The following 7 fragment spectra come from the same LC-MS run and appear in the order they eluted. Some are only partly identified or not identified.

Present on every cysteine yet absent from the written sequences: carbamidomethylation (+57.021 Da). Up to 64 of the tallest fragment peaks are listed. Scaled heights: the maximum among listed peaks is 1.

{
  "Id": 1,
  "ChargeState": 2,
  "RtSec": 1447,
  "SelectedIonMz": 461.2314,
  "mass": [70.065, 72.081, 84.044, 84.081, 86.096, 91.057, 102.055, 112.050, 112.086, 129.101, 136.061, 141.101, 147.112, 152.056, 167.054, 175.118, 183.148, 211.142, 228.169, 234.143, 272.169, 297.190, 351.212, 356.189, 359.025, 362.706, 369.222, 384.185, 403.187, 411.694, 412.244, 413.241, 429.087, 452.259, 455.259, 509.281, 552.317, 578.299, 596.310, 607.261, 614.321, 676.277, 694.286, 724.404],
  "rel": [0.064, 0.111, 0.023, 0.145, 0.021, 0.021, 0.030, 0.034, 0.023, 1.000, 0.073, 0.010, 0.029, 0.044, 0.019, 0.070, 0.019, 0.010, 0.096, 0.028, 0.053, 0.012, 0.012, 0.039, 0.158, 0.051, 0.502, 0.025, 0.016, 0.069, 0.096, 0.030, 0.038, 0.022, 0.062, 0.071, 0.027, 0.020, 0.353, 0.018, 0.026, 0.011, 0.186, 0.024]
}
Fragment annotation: y1 = 175.118 | y2 = 272.169 | y3 = 369.222 | y5 = 607.261 | y6 = 694.286 | y7^2 = 411.694 | b2 = 228.169 | y3-H2O = 351.212 | y4-H3PO4 = 452.259 | y5-H3PO4 = 509.281 | y6-H3PO4 = 596.310 | y6-H2O = 676.277 | y7-H3PO4 = 724.404 | y7-H3PO4^2 = 362.706 | b2-NH3 = 211.142 | b3-H2O = 297.190 | b5-H3PO4 = 455.259 | precursor-H3PO4^2 = 412.244 | immonium P = 70.065 | immonium V = 72.081 | immonium K-NH3 = 84.081 | immonium R-NH3 = 112.086
Match: VKSGT[+79.9663]PPR (prob. 98%)
PTMs: phosphorylation on T5
Matched intensity: 54%
Order taken from the database: G4-T5

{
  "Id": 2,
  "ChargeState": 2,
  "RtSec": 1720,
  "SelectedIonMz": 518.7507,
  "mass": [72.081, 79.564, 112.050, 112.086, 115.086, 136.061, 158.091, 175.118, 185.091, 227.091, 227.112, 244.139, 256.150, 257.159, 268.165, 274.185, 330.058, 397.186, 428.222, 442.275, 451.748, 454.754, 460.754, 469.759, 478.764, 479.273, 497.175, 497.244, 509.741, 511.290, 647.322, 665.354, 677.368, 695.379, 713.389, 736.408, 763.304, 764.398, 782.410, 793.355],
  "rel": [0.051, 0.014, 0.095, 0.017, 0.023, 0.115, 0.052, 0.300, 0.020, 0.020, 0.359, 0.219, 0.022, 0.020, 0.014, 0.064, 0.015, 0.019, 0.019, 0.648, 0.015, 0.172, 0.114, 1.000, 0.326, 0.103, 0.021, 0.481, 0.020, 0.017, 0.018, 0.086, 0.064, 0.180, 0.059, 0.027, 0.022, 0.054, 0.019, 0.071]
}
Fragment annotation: y1 = 175.118 | y2 = 274.185 | y4 = 442.275 | y7 = 793.355 | b2 = 244.139 | b4 = 428.222 | b7 = 763.304 | y1-NH3 = 158.091 | y2-NH3 = 257.159 | y5-H3PO4 = 511.290 | y5-H3PO4^2 = 256.150 | y7-H3PO4 = 695.379 | b2-NH3 = 227.112 | b5-H3PO4 = 497.244 | b8-H3PO4 = 764.398 | precursor-H3PO4^2 = 469.759 | precursor-H2O^2 = 509.741 | internal-PS = 185.091 | internal-PAV = 268.165 | immonium V = 72.081 | immonium R-NH3 = 112.086
Match: SRPSS[+79.9663]PAVR (prob. 99%)
PTMs: phosphorylation on S5
Matched intensity: 73%
Order taken from the database: S1-R2, P3-S4, P6-A7

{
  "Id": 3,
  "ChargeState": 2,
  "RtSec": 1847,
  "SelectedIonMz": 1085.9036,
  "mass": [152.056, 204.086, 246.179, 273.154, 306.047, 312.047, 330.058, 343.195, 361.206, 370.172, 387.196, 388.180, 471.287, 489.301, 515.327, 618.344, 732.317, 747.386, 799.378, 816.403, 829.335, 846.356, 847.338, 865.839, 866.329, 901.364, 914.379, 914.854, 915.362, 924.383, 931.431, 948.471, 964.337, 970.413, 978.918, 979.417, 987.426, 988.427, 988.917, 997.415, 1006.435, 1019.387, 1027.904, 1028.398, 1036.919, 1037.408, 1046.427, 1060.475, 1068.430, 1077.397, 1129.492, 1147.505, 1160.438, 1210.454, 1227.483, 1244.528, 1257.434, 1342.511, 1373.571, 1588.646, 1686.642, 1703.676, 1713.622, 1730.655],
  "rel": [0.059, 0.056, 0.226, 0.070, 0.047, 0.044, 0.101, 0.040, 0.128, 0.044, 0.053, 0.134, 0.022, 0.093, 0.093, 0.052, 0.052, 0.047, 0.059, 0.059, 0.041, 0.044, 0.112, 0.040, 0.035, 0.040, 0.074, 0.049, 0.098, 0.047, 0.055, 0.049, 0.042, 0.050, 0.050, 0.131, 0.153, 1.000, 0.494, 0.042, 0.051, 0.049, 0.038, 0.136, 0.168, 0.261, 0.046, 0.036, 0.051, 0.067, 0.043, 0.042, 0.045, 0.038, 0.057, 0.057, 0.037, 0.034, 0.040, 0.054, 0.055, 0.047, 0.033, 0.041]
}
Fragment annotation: y2 = 246.179 | y3 = 361.206 | y4 = 489.301 | y5 = 618.344 | y6 = 747.386 | y7 = 914.379 | b3 = 273.154 | b4 = 387.196 | b8 = 846.356 | b11 = 1257.434 | y3-H2O = 343.195 | y4-H2O = 471.287 | y7-H3PO4 = 816.403 | y8-H3PO4 = 931.431 | y9-H3PO4 = 1060.475 | y10-H3PO4 = 1227.483 | y11-H3PO4 = 1342.511 | y14-H3PO4 = 1686.642 | b4-NH3 = 370.172 | b8-NH3 = 829.335 | precursor-H3PO4^2 = 1036.919 | precursor-NH3^2 = 1077.397
Match: SGKNSQEDS[+79.9663]EDS[+79.9663]EEKDVK (prob. 95%)
PTMs: phosphorylation on S9 and phosphorylation on S12
Matched intensity: 27%
Order taken from the database: S1-K3, S5-D8, S9-D11, V17-K18

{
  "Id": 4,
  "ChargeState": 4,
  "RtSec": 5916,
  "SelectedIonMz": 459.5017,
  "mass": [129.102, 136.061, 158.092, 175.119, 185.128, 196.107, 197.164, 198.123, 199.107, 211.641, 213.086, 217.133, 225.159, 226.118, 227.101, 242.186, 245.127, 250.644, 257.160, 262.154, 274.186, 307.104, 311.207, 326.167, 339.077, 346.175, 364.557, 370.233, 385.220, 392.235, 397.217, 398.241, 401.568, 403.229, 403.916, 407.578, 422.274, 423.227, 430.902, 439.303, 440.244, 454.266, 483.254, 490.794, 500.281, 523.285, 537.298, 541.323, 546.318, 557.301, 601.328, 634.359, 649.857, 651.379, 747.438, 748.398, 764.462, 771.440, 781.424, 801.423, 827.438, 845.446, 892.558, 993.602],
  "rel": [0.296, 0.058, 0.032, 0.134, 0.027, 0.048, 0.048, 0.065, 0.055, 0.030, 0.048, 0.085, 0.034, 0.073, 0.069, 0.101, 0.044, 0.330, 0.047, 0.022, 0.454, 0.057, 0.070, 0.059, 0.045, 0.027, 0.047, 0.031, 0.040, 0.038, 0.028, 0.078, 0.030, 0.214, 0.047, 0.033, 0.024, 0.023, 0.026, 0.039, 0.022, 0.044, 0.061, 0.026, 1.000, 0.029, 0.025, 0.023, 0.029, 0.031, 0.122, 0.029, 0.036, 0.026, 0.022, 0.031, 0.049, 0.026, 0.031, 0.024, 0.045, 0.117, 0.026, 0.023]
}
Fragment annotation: y1 = 175.119 | y2 = 274.186 | y3 = 403.229 | y4 = 500.281 | y4^2 = 250.644 | y5 = 601.328 | y6 = 748.398 | y7 = 845.446 | y7^2 = 423.227 | y11^2 = 649.857 | b2 = 242.186 | y1-NH3 = 158.092 | y2-NH3 = 257.160 | y3-H2O = 385.220 | y4-NH3 = 483.254 | y7-H2O = 827.438 | b2-NH3 = 225.159 | b3-H3PO4 = 311.207 | b4-H3PO4 = 439.303 | b6-H3PO4 = 651.379 | b7-H3PO4 = 764.462 | b8-H3PO4 = 892.558 | internal-TP = 199.107 | internal-PD = 213.086 | internal-PF-CO = 217.133 | internal-PE = 227.101 | internal-PF = 245.127 | internal-PFT = 346.175 | internal-KPDL = 454.266
Match: KLS[+79.9663]KPDLKPFTPEVR (prob. 50%) / KIS[+79.9663]KPDLKPFTPEVR (prob. 50%)

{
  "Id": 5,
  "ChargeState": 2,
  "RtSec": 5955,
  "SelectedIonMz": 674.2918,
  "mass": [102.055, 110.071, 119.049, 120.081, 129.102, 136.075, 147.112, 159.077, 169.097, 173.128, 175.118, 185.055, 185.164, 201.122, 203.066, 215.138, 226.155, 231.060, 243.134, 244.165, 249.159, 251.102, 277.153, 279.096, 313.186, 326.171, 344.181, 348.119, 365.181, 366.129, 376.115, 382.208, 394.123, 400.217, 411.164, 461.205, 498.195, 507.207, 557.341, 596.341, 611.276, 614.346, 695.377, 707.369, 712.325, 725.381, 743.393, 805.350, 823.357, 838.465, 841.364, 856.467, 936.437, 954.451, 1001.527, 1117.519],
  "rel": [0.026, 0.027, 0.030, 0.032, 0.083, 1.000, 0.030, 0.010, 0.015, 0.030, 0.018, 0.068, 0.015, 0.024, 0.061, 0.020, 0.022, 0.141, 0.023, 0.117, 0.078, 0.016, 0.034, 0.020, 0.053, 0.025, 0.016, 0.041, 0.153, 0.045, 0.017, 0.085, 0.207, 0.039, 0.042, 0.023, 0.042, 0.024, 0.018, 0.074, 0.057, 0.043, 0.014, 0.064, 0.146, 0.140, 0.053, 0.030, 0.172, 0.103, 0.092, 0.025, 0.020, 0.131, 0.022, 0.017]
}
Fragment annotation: y1 = 147.112 | y2 = 244.165 | y3 = 411.164 | y4 = 498.195 | y5 = 611.276 | y6 = 712.325 | y7 = 841.364 | y8 = 954.451 | y9 = 1117.519 | b2 = 231.060 | b3 = 394.123 | b4 = 507.207 | y1-H2O = 129.102 | y2-H2O = 226.155 | y3-H3PO4 = 313.186 | y4-H3PO4 = 400.217 | y6-H3PO4 = 614.346 | y7-H3PO4 = 743.393 | y7-H2O = 823.357 | y8-H3PO4 = 856.467 | y8-H2O = 936.437 | b3-H2O = 376.115 | a2 = 203.066 | a3 = 366.129 | internal-LS-CO = 173.128 | internal-LS = 201.122 | internal-TL = 215.138 | internal-LE = 243.134 | internal-YL-CO = 249.159 | internal-DY-CO = 251.102 | internal-YL = 277.153 | internal-DY = 279.096 | internal-LET-H2O = 326.171 | internal-LET = 344.181 | immonium E = 102.055 | immonium Y = 136.075
Match: DDYLETLSS[+79.9663]PK (prob. 50%) / DDYLETISS[+79.9663]PK (prob. 50%)

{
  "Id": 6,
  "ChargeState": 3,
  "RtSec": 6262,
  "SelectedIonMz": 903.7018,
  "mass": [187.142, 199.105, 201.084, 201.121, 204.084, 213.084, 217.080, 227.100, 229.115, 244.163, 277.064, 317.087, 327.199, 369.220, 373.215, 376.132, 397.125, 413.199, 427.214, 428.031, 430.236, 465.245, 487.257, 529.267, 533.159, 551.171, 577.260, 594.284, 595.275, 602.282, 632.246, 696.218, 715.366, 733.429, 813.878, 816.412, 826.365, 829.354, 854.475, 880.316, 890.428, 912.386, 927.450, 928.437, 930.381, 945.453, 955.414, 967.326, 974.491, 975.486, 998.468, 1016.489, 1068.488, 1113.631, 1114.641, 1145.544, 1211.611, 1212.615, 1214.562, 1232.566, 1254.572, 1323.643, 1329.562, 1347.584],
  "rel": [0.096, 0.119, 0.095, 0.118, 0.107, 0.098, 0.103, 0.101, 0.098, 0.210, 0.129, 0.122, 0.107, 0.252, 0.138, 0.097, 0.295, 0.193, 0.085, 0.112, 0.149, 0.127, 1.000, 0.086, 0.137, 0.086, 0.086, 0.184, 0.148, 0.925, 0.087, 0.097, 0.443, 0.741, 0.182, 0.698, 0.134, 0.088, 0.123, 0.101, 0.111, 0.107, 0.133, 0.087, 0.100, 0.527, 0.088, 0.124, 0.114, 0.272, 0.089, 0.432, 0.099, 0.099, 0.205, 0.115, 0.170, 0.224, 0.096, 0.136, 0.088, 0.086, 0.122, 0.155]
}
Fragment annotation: y3 = 373.215 | y4 = 430.236 | y5 = 487.257 | y6 = 602.282 | y7 = 715.366 | y8 = 816.412 | y9 = 945.453 | y10 = 1016.489 | y12 = 1232.566 | y13 = 1347.584 | b5 = 551.171 | y9-H2O = 927.450 | y12-H2O = 1214.562 | y16-H3PO4^2 = 813.878 | b3-H2O = 317.087 | b5-H2O = 533.159 | b6-H2O = 696.218 | internal-PT = 199.105 | internal-EA = 201.084 | internal-LD-CO = 201.121 | internal-SE = 217.080 | internal-LD = 229.115
Match: SSCSEYSPSPS[+79.9663]LDSEAETLDGGPTR (prob. 85%) / SSCSEYS[+79.9663]PSPSLDSEAETLDGGPTR (prob. 5%)
PTMs: phosphorylation on S11
Matched intensity: 50%
Order taken from the database: S1-E5, Y6-L12, S14-E15, P23-R25

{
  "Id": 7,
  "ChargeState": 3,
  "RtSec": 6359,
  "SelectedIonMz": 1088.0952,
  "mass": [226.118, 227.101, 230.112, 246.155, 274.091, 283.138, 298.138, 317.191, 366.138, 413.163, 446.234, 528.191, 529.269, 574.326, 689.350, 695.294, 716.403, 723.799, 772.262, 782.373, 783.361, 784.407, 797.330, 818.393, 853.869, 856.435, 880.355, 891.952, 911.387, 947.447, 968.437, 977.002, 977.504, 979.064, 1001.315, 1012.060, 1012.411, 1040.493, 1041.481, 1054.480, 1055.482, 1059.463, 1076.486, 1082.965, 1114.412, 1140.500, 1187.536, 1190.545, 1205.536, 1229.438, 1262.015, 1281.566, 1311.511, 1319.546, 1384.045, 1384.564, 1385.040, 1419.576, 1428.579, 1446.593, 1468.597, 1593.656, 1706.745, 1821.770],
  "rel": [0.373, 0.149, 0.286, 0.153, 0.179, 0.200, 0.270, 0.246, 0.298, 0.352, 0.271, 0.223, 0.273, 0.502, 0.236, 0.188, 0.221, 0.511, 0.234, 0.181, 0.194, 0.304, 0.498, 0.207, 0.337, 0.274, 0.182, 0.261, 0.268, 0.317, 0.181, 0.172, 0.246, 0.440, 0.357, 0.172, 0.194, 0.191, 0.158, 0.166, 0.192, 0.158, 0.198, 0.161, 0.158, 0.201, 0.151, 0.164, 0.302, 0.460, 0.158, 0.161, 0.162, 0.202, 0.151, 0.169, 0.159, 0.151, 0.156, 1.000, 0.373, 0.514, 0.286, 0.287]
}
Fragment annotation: y2 = 246.155 | y3 = 317.191 | y4 = 446.234 | y5 = 574.326 | y6 = 689.350 | y7 = 818.393 | y8 = 947.447 | y9 = 1076.486 | y10 = 1205.536 | b3 = 230.112 | y9-NH3 = 1059.463 | y12-H3PO4^2 = 695.294 | y13-H3PO4 = 1446.593 | y13-H3PO4^2 = 723.799 | y14-H3PO4 = 1593.656 | y14-H3PO4^2 = 797.330 | y15-H3PO4 = 1706.745 | y15-H3PO4^2 = 853.869 | y16-H3PO4 = 1821.770 | y16-H3PO4^2 = 911.387 | y22-H3PO4^2 = 1262.015 | y23-H3PO4^2 = 1319.546 | y24-H3PO4^2 = 1384.045 | y25-H3PO4^2 = 1419.576 | internal-PAE = 298.138 | internal-PAED = 413.163 | internal-PAEDD = 528.191
Match: GATPAEDDEDNDIDLFGS[+79.9663]DEEEEDKEAAR (prob. 99%)
PTMs: phosphorylation on S18
Matched intensity: 50%
Order taken from the database: G1-T3, P4-D19, A28-R29

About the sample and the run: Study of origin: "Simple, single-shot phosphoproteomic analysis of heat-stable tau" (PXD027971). The study covers Macaca mulatta and Rattus norvegicus. The study develops an antibody-free, single-shot LC-MS/MS method to profile phosphorylation across the whole heat-stable tau protein, first in young versus aged rat frontal cortex and then in rhesus macaque prefrontal cortex. Macaques of different ages, young (<18 years) and aged (>18 years), including an aged animal with known low tau phosphorylation, were analysed. Each sample was run as total lysate and after TiO2 phosphopeptide enrichment, using either DTT or TCEP reduction. The protease here was trypsin. Spectrometer: Q Exactive.